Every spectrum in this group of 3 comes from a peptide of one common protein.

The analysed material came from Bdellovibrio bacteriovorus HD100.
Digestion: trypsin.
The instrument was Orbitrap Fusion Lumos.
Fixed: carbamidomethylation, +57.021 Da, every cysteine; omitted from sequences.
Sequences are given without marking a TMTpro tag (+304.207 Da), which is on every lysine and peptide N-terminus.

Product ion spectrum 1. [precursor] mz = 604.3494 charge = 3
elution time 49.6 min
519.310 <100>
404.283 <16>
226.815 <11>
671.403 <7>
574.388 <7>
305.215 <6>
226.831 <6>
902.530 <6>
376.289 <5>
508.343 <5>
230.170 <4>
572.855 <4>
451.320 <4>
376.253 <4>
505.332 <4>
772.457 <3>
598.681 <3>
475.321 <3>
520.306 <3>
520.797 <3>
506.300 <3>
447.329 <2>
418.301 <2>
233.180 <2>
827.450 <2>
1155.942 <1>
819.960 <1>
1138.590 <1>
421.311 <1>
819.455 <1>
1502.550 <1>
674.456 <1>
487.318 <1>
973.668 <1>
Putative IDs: {"AVVVGGDHTYGK": "confident"}
Fragment matches: 305.215 -> cleaved tag; 376.253 -> b1; 447.329 -> a2; 451.320 -> y1; 475.321 -> b2; 508.343 -> y2; 520.306 -> b8^2; 574.388 -> b3; 598.681 -> parent-NH3^3; 671.403 -> y3; 772.457 -> y4; 902.530 -> b7; 1138.590 -> y8

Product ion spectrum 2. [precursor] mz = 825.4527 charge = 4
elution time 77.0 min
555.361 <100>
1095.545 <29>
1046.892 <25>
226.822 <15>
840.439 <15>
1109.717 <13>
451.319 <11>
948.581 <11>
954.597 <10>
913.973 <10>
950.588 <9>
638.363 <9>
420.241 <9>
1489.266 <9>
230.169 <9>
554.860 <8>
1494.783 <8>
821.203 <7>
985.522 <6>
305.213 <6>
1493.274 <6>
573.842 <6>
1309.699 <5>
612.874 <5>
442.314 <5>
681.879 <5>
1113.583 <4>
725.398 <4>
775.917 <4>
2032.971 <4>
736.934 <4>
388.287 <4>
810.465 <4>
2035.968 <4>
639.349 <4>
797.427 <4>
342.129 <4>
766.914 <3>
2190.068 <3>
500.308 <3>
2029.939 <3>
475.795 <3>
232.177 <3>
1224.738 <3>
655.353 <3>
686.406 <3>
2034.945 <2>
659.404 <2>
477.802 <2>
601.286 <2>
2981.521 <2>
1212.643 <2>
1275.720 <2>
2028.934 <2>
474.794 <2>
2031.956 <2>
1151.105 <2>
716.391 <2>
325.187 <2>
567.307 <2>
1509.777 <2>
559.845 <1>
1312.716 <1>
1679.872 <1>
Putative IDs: {"DFKFESSTEFTFDPEKK": "confident"}
Fragment matches: 305.213 -> cleaved tag; 342.129 -> int DPE; 420.241 -> b1; 442.314 -> y2^2; 451.319 -> y1; 500.308 -> b3^2; 555.361 -> y4^2; 567.307 -> b2; 573.842 -> b4^2; 612.874 -> y5^2; 638.363 -> b5^2; 659.404 -> int PEK; 681.879 -> b6^2; 686.406 -> y6^2; 716.391 -> b7-H2O^2; 725.398 -> b7^2; 736.934 -> y7^2; 766.914 -> b8-H2O^2; 775.917 -> b8^2; 810.465 -> y8^2; 821.203 -> parent-NH3^4; 840.439 -> b9^2; 913.973 -> b10^2; 1095.545 -> b13^2; 1109.717 -> y4; 1224.738 -> y5; 1275.720 -> b5; 1679.872 -> b9; 2190.068 -> b13

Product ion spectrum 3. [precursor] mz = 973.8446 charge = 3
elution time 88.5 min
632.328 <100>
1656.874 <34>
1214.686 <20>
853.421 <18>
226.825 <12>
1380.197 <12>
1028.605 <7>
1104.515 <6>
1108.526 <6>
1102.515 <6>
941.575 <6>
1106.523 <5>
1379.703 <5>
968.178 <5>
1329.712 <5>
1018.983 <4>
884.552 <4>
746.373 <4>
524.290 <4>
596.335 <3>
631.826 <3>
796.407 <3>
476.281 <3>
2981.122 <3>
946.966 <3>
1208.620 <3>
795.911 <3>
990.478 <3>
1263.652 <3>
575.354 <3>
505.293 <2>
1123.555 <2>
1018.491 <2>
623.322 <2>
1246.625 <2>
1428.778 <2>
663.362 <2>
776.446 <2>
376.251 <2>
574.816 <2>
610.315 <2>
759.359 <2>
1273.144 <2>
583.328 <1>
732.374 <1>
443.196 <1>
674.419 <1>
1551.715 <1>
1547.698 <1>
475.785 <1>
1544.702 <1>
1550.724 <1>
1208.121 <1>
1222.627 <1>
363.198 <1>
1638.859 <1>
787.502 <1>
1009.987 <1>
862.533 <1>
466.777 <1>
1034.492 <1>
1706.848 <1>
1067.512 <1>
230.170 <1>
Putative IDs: {"AESALRDTDPMVDWSGPLVVLTSR": "confident"}
Fragment matches: 363.198 -> y3; 376.251 -> b1; 443.196 -> int DPMV; 466.777 -> b6^2; 476.281 -> y4; 505.293 -> b2; 524.290 -> b7^2; 574.816 -> b8^2; 575.354 -> y5; 623.322 -> b9-H2O^2; 632.328 -> b9^2; 663.362 -> b4; 674.419 -> y6; 746.373 -> b11^2; 776.446 -> b5; 787.502 -> y7; 795.911 -> b12^2; 796.407 -> b12^2 iso1; 853.421 -> b13^2; 884.552 -> y8; 941.575 -> y9; 1018.491 -> b16^2; 1028.605 -> y10; 1123.555 -> b18^2; 1208.121 -> y22^2; 1208.620 -> y22^2 iso1; 1214.686 -> y11; 1222.627 -> b20^2; 1246.625 -> b9-NH3; 1263.652 -> b9; 1329.712 -> y12; 1428.778 -> y13; 1638.859 -> y15-H2O; 1656.874 -> y15

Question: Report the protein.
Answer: Tail-specific protease (prc, Q6MP94).

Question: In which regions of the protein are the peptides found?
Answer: DFKFESSTEFTFDPEKK (128-144), AESALRDTDPMVDWSGPLVVLTSR (430-453), AVVVGGDHTYGK (472-483).

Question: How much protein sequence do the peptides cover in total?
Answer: 53 of 673 residues, which is 8%.